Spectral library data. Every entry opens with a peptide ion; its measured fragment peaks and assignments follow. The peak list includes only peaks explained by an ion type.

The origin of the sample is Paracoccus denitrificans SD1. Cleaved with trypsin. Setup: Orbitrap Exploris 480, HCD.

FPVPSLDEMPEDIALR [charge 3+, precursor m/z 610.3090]
#1 175.1186 / 15 (y1)
#2 217.1338 / 4 (a2)
#3 342.1288 / 15 (internal PED)
#4 359.2412 / 9 (y3)
#5 398.2234 / 4 (y7-H2O(2+))
#6 407.2267 / 68 (y7(2+))
#7 413.2036 / 19 (internal PSLD)
#8 472.3237 / 21 (y4)
#9 528.2816 / 4 (b5)
#10 542.2469 / 14 (internal PSLDE)
#11 587.3508 / 38 (y5)
#12 716.3963 / 30 (y6)
#13 738.3802 / 4 (b7-H2O)
#14 756.3884 / 9 (b7)
#15 813.4447 / 100 (y7)
#16 885.4350 / 32 (b8)
#17 1016.4820 / 4 (b9)
Chance of being right: 99%

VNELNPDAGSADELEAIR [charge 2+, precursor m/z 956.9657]
#1 175.1190 / 6 (y1)
#2 186.1235 / 2 (a2)
#3 197.0919 / 4 (b2-NH3)
#4 213.0864 / 2 (internal PD)
#5 214.1185 / 23 (b2)
#6 215.1392 / 2 (internal EL-CO)
#7 216.0980 / 1 (internal AGS)
#8 225.1230 / 3 (internal EL-H2O)
#9 226.0820 / 2 (internal NE-H2O)
#10 228.1343 / 2 (internal LN)
#11 243.1328 / 2 (internal EL)
#12 244.0927 / 12 (internal NE)
#13 284.1234 / 2 (internal PDA)
#14 288.2023 / 2 (y2)
#15 315.1663 / 2 (a3)
#16 326.1340 / 6 (b3-NH3)
#17 339.1660 / 8 (internal NEL-H2O)
#18 343.1611 / 46 (b3)
#19 357.1766 / 17 (internal NEL)
#20 359.2398 / 7 (y3)
#21 398.1659 / 2 (internal NPDA)
#22 428.2510 / 3 (a4)
#23 438.2336 / 1 (b4-H2O)
#24 439.2189 / 5 (b4-NH3)
#25 456.2449 / 11 (b4)
#26 471.2193 / 7 (internal NELN)
#27 488.2835 / 3 (y4)
#28 542.2942 / 2 (a5)
#29 553.2614 / 6 (b5-NH3)
#30 570.2878 / 11 (b5)
#31 601.3670 / 3 (y5)
#32 663.3196 / 2 (y13-H2O(2+))
#33 672.3252 / 14 (y13(2+))
#34 729.3492 / 3 (y14(2+))
#35 730.4107 / 9 (y6)
#36 836.3834 / 1 (b8-NH3)
#37 845.4361 / 5 (y7)
#38 853.4016 / 2 (b8)
#39 916.4735 / 6 (y8)
#40 1003.5052 / 7 (y9)
#41 1060.5265 / 25 (y10)
#42 1131.5640 / 20 (y11)
#43 1246.5908 / 8 (y12)
#44 1325.6288 / 3 (y13-H2O)
#45 1343.6445 / 100 (y13)
#46 1440.6641 / 3 (y14-NH3)
#47 1457.6866 / 25 (y14)
#48 1570.7740 / 5 (y15)
Chance of being right: 99%

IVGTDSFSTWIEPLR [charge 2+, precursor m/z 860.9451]
#1 120.0807 / 7 (immonium F)
#2 141.0652 / 2 (internal GT-H2O)
#3 159.0767 / 5 (internal GT)
#4 159.0911 / 2 (immonium W)
#5 175.1188 / 14 (y1)
#6 185.1648 / 98 (a2)
#7 213.1596 / 44 (b2)
#8 256.0927 / 6 (internal GTD-H2O)
#9 270.1801 / 14 (b3)
#10 274.1019 / 4 (internal GTD)
#11 361.1343 / 3 (internal GTDS)
#12 368.2292 / 4 (y3-NH3)
#13 373.1714 / 9 (internal VGTD)
#14 385.2553 / 51 (y3)
#15 486.2563 / 6 (b5)
#16 496.2855 / 4 (y4-H2O)
#17 514.2979 / 34 (y4)
#18 555.2786 / 2 (b6-H2O)
#19 627.3823 / 27 (y5)
#20 795.8973 / 2 (y14-NH3(2+))
#21 813.4627 / 28 (y6)
#22 914.5093 / 30 (y7)
#23 1001.5399 / 71 (y8)
#24 1076.5038 / 2 (b10-H2O)
#25 1148.6077 / 30 (y9)
#26 1235.6417 / 36 (y10)
#27 1350.6719 / 35 (y11)
#28 1451.7180 / 12 (y12)
#29 1490.7274 / 10 (y13-H2O)
#30 1508.7361 / 100 (y13)
#31 1607.7975 / 8 (y14)
Chance of being right: 99%

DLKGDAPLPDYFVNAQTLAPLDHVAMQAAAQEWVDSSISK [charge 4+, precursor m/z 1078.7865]
#1 372.1878 / 18 (internal KGDA)
#2 376.1497 / 25 (internal PDY)
#3 434.2616 / 19 (y4)
#4 521.2925 / 44 (y5)
#5 523.2214 / 23 (internal PDYF)
#6 529.2602 / 18 (b5)
#7 562.2967 / 16 (internal PLDHV)
#8 593.2924 / 15 (b11(2+))
#9 600.2988 / 57 (b6)
#10 633.3357 / 18 (internal PLDHVA)
#11 636.3193 / 55 (y6)
#12 666.8271 / 16 (b12(2+))
#13 735.3888 / 51 (y7)
#14 764.3751 / 13 (b14-H2O(2+))
#15 808.9070 / 28 (b15(2+))
#16 810.4343 / 100 (b8)
#17 914.4470 / 13 (b17-H2O(2+))
#18 914.9463 / 20 (b17-NH3(2+))
#19 921.4672 / 93 (y8)
#20 970.9841 / 13 (b18-H2O(2+))
#21 1022.5154 / 33 (b10)
#22 1050.5160 / 66 (y9)
#23 1133.5579 / 20 (y21-NH3(2+))
#24 1142.0593 / 72 (y21(2+))
#25 1161.5448 / 21 (y10-NH3)
#26 1177.5830 / 57 (y22(2+))
#27 1185.5751 / 41 (b11)
#28 1234.1259 / 33 (y23(2+))
#29 1249.6084 / 65 (y11)
#30 1284.6470 / 47 (y24(2+))
#31 1320.6459 / 53 (y12)
#32 1331.6771 / 15 (b25(2+))
#33 1332.6565 / 59 (b12)
#34 1340.1584 / 25 (y25-NH3(2+))
#35 1348.6606 / 14 (y25(2+))
#36 1391.6804 / 35 (y13)
#37 1431.7145 / 34 (b13)
#38 1441.2002 / 19 (y27(2+))
#39 1441.7124 / 44 (y27(2+) M+1)
#40 1519.7502 / 17 (y14)
#41 1545.7544 / 16 (b14)
#42 1721.8101 / 31 (y16)
Chance of being right: 99%